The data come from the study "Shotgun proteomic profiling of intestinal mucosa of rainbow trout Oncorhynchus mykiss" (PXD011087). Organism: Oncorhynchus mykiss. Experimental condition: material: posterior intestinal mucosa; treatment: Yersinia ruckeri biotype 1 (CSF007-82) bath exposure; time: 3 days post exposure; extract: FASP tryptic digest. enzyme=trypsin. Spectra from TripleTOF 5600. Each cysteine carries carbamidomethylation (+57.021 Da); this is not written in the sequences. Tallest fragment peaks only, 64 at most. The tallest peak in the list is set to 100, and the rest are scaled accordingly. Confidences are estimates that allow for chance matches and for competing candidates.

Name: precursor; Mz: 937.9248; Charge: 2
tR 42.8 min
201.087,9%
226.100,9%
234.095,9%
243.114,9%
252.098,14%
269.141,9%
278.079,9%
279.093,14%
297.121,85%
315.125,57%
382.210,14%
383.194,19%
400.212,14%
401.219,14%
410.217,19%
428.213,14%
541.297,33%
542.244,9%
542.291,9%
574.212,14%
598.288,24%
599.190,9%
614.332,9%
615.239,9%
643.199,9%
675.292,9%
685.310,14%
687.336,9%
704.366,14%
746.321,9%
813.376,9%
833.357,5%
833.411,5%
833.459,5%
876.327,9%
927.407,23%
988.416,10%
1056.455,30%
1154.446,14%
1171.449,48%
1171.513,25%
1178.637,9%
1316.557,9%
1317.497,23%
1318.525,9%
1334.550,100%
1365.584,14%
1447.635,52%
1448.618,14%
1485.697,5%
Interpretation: EANLLYDENQSSSYNK
Posterior probability: 0.99
Modified residues: none
Elemental formula: C79H119N21O32
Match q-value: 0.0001
Order not shown by the fragments: E1-A2, S12-K16
Assigned peaks:
mz,ion
598.288,y_5
685.310,y_6
813.376,y_7
927.407,y_8
1056.455,y_9
1334.550,y_11
1447.635,y_12
201.087,b_2
315.125,b_3
428.213,b_4
541.297,b_5
704.366,b_6
1154.446,y_10-NH3
1316.557,y_11-H2O
1317.497,y_11-NH3
297.121,b_3-H2O
687.336,b_6-NH3